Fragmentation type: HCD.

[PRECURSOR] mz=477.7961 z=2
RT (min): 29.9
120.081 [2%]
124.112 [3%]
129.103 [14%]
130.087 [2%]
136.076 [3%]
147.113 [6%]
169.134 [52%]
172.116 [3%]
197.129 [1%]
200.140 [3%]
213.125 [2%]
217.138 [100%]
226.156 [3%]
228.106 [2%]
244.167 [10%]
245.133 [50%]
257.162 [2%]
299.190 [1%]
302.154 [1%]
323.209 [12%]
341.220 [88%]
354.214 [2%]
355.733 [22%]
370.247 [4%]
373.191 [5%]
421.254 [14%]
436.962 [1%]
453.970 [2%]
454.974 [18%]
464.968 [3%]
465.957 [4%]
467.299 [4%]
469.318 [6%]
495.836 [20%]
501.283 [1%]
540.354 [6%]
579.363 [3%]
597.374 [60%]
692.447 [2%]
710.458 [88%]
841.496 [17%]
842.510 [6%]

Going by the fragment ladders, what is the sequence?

In neutral form, the 2+ precursor at m/z 477.7961 has a mass of 953.578 Da.

From the C-terminus, the y series, with water plus one proton (19.018) as its origin:
y1 147.113: +128.095 = K
y2 244.167: +97.054 = P
y3 341.220: +97.053 = P
y4 469.318: +128.098 = K
y5 540.354: +71.036 = A
y6 597.374: +57.020 = G
y7 710.458: +113.084 = L/I
y8 841.496: +131.038 = M
Last y ion to whole peptide (MH+): 113.09 = L/I

The sequence assigned to this spectrum is IMLGAKPPK, and its computed mass is 953.573 Da. The steps do not tell L from I, so the letters chosen there are not shown by the ladders.

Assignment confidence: 99%
Peak identities: {"y1-H2O": 129.103, "y1-NH3": 130.087, "y1": 147.113, "AK internal": 200.140, "a2": 217.138, "y2-H2O": 226.156, "y2": 244.167, "b2": 245.133, "GAK internal": 257.162, "y6(2+)": 299.190, "MLG internal": 302.154, "y3-H2O": 323.209, "y3": 341.220, "GAKP internal": 354.214, "y7(2+)": 355.733, "LGAK internal": 370.247, "MLGA internal": 373.191, "y8(2+)": 421.254, "y4": 469.318, "y5": 540.354, "y6": 597.374, "y7": 710.458, "y8": 841.496}